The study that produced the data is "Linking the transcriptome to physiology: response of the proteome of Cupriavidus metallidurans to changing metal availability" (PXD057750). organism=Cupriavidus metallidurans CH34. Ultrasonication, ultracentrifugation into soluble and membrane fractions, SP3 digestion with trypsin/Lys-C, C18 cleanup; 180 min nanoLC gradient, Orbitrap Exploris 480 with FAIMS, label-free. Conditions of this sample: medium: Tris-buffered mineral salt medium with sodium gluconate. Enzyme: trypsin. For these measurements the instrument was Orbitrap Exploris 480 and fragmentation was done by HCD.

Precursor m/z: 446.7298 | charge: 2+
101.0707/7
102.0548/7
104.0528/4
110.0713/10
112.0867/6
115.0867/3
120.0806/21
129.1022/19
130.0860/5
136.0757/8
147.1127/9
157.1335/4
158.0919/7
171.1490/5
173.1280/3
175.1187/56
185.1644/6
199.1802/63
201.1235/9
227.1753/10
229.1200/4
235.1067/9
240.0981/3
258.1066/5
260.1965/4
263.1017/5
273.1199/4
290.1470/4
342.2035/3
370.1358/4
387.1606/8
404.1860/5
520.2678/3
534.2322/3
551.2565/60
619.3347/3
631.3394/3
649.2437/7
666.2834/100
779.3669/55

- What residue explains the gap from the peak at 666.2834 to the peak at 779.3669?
  The gap amounts to 113.0835; the matching residue is leucine or isoleucine (L/I) at residue mass 113.0841.

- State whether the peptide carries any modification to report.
  None to report.

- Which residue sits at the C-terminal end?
  R (arginine).

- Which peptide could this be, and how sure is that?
  ILDFNDR (99%)

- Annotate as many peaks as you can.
  - immonium R-NH3, 112.0867
- immonium F, 120.0806
- y1-NH3, 158.0919
- y1, 175.1187
- a2, 199.1802
- LD-CO internal, 201.1235
- b2, 227.1753
- LD internal, 229.1200
- DF-CO internal, 235.1067
- DF internal, 263.1017
- y2-NH3, 273.1199
- y2, 290.1470
- b3, 342.2035
- y3-NH3, 387.1606
- y3, 404.1860
- y4-NH3, 534.2322
- y4, 551.2565
- y5, 666.2834
- y6, 779.3669

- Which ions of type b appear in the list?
  b2 and b3.